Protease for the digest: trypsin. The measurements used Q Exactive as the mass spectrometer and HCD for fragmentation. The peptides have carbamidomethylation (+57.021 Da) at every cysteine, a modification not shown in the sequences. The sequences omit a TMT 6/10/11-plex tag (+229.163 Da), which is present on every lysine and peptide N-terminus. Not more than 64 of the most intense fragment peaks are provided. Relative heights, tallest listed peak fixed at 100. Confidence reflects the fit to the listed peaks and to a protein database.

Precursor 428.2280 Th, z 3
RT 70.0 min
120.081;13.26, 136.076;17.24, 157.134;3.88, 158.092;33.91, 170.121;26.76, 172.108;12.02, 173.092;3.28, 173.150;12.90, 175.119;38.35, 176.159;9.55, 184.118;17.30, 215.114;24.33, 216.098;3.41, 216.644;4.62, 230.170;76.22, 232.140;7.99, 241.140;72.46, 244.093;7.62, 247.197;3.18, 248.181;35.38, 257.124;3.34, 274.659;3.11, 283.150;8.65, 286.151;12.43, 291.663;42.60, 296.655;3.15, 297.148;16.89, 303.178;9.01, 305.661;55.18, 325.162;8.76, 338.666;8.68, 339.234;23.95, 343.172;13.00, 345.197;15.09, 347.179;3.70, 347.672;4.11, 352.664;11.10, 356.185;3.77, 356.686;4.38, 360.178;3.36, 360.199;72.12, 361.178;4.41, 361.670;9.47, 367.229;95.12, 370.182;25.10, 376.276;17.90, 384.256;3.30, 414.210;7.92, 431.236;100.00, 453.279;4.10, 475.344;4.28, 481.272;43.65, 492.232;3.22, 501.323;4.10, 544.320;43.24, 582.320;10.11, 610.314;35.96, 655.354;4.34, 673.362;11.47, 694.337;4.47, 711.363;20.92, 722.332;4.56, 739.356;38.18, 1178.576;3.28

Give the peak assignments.
175.119 = y(1); 232.140 = y(2); 303.178 = y(3); 360.199 = y(4); 431.236 = y(5); 544.320 = y(6); 673.362 = y(7); 367.229 = b(1); 184.118 = b(1)^2+; 481.272 = b(2); 241.140 = b(2)^2+; 610.314 = b(3); 305.661 = b(3)^2+; 739.356 = b(4); 370.182 = b(4)^2+; 158.092 = y(1)-NH3; 215.114 = y(2)-NH3; 286.151 = y(3)-NH3; 343.172 = y(4)-NH3; 414.210 = y(5)-NH3; 655.354 = y(7)-H2O; 296.655 = b(3)-H2O^2+; 297.148 = b(3)-NH3^2+; 722.332 = b(4)-NH3; 361.178 = b(4)-H2O^2+; 361.670 = b(4)-NH3^2+; 339.234 = a(1); 453.279 = a(2); 582.320 = a(3); 711.363 = a(4); 216.098 = int(NE-CO); 244.093 = int(NE); 257.124 = int(AGAG); 230.170 = whole tag

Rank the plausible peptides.
HNEELAGAGR
Match confidence: 99%

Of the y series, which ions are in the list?
y1, y2, y3, y4, y5, y6 and y7.

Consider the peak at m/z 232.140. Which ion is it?
The peak at m/z 232.140 comes from y(2), that is, the last 2 residues (GR), charge 1+.